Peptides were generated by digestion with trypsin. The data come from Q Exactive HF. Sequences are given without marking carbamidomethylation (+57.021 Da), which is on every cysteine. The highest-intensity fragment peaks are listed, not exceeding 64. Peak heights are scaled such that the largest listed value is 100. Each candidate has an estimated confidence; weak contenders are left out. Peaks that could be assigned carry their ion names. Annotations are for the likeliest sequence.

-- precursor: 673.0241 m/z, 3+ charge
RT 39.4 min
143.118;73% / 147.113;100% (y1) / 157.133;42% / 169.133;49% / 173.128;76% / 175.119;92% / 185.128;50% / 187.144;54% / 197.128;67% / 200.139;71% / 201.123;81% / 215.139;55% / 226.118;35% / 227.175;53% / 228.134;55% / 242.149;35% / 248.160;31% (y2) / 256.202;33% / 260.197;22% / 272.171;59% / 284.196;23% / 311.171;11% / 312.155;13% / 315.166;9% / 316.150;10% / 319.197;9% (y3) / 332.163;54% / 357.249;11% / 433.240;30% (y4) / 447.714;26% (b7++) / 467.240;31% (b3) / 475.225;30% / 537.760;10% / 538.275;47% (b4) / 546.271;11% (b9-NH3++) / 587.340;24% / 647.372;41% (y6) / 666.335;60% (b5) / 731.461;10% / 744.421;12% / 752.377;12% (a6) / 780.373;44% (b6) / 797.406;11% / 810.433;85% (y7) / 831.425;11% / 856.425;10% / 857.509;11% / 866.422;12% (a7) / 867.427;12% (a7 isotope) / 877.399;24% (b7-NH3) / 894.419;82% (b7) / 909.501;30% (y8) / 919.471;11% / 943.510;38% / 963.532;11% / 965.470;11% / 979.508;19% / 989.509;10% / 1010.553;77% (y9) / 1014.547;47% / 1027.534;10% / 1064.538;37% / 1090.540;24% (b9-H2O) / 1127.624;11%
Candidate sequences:
  RYFAQNNITVYTINATK	99%
PTMs: none; Calculated mass: 2016.0429 Da; Intensity explained: 35%; Backbone bonds with an ion: 13 of 16; Order not shown by the fragments: R1-F3, T12-I13